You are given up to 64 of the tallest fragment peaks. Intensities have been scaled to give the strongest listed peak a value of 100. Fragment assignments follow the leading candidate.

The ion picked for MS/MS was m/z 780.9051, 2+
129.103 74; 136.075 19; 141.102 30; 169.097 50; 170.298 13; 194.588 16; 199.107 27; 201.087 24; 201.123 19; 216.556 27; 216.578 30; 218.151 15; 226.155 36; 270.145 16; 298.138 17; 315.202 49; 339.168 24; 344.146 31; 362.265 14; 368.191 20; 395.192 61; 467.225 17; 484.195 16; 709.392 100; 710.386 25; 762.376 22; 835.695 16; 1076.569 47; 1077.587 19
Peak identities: [(218.15, "y_2+"), (315.20, "y_3+"), (709.39, "y_7+"), (1076.57, "y_12+"), (169.10, "b_2+"), (270.15, "b_3+"), (201.12, "y_2-NH3+"), (339.17, "b_4-H2O+"), (467.23, "b_5-H2O+"), (141.10, "a_2+"), (199.11, "PT internal"), (201.09, "AE internal"), (226.16, "PK internal"), (298.14, "PAE internal"), (368.19, "PAGAA internal"), (395.19, "PPAE internal")]
Proposed sequence: APTSQPAGAAPPAEPKA
Assignment confidence: 0.90
Lower-ranked matches: nothing close
Mods: none
Error: +0.8 ppm
Matched intensity: 63%
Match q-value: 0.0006
Precursor neutral mass: 1559.796 Da
Specificity: one end was not made by the enzyme
Stretches of unproven order: A1-P2, S4-Q5, P6-A10, P11-E14, K16-A17

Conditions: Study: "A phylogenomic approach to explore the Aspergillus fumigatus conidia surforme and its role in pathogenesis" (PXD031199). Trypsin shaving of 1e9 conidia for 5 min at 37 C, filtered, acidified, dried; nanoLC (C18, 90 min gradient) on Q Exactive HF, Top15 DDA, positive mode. Sample conditions: material: conidial surface peptides (trypsin shaving); medium: potato dextrose agar. Protein cleavage by trypsin. Acquired on Q Exactive HF.